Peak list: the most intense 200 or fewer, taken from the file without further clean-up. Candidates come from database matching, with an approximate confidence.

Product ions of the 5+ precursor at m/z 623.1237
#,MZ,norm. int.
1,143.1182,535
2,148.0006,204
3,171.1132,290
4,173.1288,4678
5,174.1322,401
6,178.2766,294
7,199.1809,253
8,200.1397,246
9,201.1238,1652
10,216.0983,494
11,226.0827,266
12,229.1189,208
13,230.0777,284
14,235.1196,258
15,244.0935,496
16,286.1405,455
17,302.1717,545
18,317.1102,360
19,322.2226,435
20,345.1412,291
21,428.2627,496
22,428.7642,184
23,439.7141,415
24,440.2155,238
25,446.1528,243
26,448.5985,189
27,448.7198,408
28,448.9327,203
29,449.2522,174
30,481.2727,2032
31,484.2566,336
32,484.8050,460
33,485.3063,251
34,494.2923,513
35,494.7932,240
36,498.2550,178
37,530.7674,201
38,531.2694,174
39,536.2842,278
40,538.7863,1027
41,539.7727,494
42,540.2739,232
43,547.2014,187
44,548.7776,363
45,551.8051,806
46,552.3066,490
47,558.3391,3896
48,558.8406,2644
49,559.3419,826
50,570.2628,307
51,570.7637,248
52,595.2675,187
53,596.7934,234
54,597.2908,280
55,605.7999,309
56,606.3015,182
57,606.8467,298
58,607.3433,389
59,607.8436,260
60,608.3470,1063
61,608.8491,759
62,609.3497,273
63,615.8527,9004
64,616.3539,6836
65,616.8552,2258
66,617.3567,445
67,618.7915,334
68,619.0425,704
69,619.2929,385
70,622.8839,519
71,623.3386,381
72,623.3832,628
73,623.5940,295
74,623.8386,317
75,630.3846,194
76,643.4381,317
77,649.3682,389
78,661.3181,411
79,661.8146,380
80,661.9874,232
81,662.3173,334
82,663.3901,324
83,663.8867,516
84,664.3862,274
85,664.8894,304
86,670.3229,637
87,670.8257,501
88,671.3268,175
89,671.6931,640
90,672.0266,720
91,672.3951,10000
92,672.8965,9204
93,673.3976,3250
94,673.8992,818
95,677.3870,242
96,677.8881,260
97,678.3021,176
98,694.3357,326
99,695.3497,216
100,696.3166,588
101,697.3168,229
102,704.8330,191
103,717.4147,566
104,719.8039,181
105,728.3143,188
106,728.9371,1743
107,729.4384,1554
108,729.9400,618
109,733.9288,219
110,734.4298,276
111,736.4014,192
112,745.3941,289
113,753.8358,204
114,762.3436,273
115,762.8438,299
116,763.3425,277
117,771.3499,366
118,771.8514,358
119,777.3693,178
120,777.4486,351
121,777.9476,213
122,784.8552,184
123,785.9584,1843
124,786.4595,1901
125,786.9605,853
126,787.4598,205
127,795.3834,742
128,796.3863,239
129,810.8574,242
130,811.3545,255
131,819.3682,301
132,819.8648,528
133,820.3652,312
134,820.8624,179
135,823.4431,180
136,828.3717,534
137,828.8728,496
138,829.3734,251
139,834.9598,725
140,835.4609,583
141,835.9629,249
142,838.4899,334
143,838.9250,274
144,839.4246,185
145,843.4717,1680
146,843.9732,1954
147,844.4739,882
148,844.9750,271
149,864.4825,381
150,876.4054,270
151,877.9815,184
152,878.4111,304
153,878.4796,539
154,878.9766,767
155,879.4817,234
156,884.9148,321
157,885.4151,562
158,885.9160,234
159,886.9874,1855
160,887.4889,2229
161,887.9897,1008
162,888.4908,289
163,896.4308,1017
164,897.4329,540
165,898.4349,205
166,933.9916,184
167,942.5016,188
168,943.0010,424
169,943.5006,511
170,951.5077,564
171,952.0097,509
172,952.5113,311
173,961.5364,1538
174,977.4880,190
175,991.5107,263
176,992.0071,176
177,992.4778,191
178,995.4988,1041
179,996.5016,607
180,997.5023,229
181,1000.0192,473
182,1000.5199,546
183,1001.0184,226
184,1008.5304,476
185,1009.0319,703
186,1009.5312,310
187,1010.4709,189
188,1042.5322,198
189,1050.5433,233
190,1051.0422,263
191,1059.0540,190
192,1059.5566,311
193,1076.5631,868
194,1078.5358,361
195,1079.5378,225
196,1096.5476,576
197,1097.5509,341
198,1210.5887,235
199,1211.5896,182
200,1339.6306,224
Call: SLTPHISC[+57.0215]VTNESDNLLDFLPDRLRAK - 0.99
Modified residues: carbamidomethylation on C8; Formula: C134H219N39O44S; Bond coverage: 19 of 26; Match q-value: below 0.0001; From protein: DNA annealing helicase and endonuclease ZRANB3 (ZRANB3, Q5FWF4); Protein positions: 10-36; Residues whose order the peaks leave open: S1-L2, P4-H5, P21-D22, R23-K27
Fragment assignments:
mz,ion
672.3951,y11++
672.8965,y11++ isotope
615.8527,y10++
616.3539,y10++ isotope
173.1288,a2
558.3391,y9++
673.3976,y11++ 2nd isotope
558.8406,y9++ isotope
616.8552,y10++ 2nd isotope
887.4889,y15++ isotope
843.9732,y14++ isotope
786.4595,y13++ isotope
886.9874,y15++
785.9584,y13++
728.9371,y12++
843.4717,y14++
201.1238,b2
729.4384,y12++ isotope
995.4988,b9
896.4308,b8
887.9897,y15++ 2nd isotope
844.4739,y14++ 2nd isotope
786.9605,y13++ 2nd isotope
559.3419,y9++ 2nd isotope
673.8992,y11++ 3rd isotope
878.9766,y15-NH3++ isotope
834.9598,y14-NH3++
1009.0319,y17++ isotope
670.3229,b12++
729.9400,y12++ 2nd isotope
996.5016,b9 isotope
835.4609,y14-NH3++ isotope
1096.5476,b10
951.5077,y16++
885.4151,b16++ isotope
1000.5199,y17-NH3++ isotope
302.1717,b3
897.4329,b8 isotope
878.4796,y15-NH3++
828.3717,b15++
819.8648,b15-NH3++
663.8867,y11-NH3++
943.5006,y16-NH3++ isotope
952.0097,y16++ isotope
670.8257,b12++ isotope
428.2627,y7++
244.0935,internal-NE
828.8728,b15++ isotope
216.0983,internal-TN
539.7727,b10-H2O++
1008.5304,y17++
1000.0192,y17-NH3++
484.8050,y8++
617.3567,y10++ 3rd isotope
322.2226,y5++
943.0010,y16-NH3++
439.7141,b8-H2O++
661.3181,b12-H2O++
448.7198,b8++
174.1322,a2 isotope
649.3682,b6
607.3433,y10-NH3++
661.8146,b12-H2O++ isotope
771.3499,b14++
548.7776,b10++
1078.5358,b10-H2O
317.1102,internal-SDN
771.8514,b14++ isotope
777.4486,y13-NH3++
1097.5509,b10 isotope
662.3173,b12-H2O++ 2nd isotope
838.4899,y7-NH3
694.3357,internal-PHISC[+57.0215]V
663.3901,y11-H2O++
884.9148,b16++
643.4381,y5
820.3652,b15-NH3++ isotope
1059.5566,y18++ isotope
952.5113,y16++ 2nd isotope
1009.5312,y17++ 2nd isotope
605.7999,b11++
664.8894,y11-NH3++ 2nd isotope
819.3682,b15-H2O++
762.8438,b14-NH3++
606.8467,y10-H2O++
345.1412,internal-TNE
888.4908,y15++ 3rd isotope
230.0777,internal-DN
597.2908,b11-NH3++
536.2842,b5
763.3425,b14-NH3++ isotope
664.3862,y11-NH3++ isotope
762.3436,b14-H2O++
844.9750,y14++ 3rd isotope
876.4054,b16-NH3++
226.0827,internal-NE-H2O
1051.0422,y18-NH3++ isotope
607.8436,y10-NH3++ isotope
235.1196,internal-PH
829.3734,b15++ 2nd isotope
485.3063,y8++ isotope
835.9629,y14-NH3++ 2nd isotope
200.1397,y2-H2O
446.1528,internal-NESD
440.2155,b8-H2O++ isotope
1210.5887,b11
879.4817,y15-NH3++ 2nd isotope
885.9160,b16++ 2nd isotope
596.7934,b11-H2O++
1050.5433,y18-NH3++
540.2739,b10-H2O++ isotope
997.5023,b9 2nd isotope
1001.0184,y17-NH3++ 2nd isotope
1079.5378,b10-H2O isotope
1339.6306,b12
777.9476,y13-NH3++ isotope
229.1189,internal-LD
898.4349,b8 2nd isotope
787.4598,y13++ 3rd isotope
448.9327,y11+++ isotope
736.4014,b7
704.8330,b13-H2O++
1059.0540,y18++
977.4880,b9-H2O
448.5985,y11+++
942.5016,y16-H2O++
595.2675,internal-PHISC[+57.0215]
877.9815,y15-H2O++
428.7642,y7++ isotope
1211.5896,b11 isotope
606.3015,b11++ isotope
820.8624,b15-NH3++ 2nd isotope
498.2550,b9++
671.3268,b12++ 2nd isotope
449.2522,internal-LTPH

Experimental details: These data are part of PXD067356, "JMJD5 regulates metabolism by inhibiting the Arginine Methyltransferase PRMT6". The study's record names Homo sapiens and Mus musculus. Sample conditions: genotype: JMJD5 wild type. Proteins were cut into peptides with trypsin. For these measurements the instrument was Orbitrap Fusion Lumos and fragmentation was done by HCD.